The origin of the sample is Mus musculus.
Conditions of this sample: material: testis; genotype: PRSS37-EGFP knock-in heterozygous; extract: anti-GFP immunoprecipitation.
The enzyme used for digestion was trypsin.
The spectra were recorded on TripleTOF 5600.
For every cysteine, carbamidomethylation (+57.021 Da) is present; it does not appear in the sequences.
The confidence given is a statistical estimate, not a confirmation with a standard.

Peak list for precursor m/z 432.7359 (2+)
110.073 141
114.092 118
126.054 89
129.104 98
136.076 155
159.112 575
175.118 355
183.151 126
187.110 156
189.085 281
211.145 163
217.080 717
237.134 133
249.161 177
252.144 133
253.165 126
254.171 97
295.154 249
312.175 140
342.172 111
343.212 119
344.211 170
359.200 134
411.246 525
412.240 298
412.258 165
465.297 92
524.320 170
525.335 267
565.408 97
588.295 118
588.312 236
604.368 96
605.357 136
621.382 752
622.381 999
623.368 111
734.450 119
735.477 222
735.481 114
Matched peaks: 110.073 [imm(H)]; 175.118 [y1]; 183.151 [a2]; 211.145 [b2]; 295.154 [y2-NH3]; 312.175 [y2]; 411.246 [y3]
ID: IPADGVHR, 90%
Modified residues: none
Calculated monoisotopic mass: 863.4613 Da
Precursor mass error: -4.7 ppm
Intensity explained: 19%
Bonds covered: 4 of 7
Protein: Histone-lysine N-methyltransferase 2A (Kmt2a, P55200)
Protein positions: 1392-1399
Taxon: Mus musculus
Measured neutral mass: 863.457 Da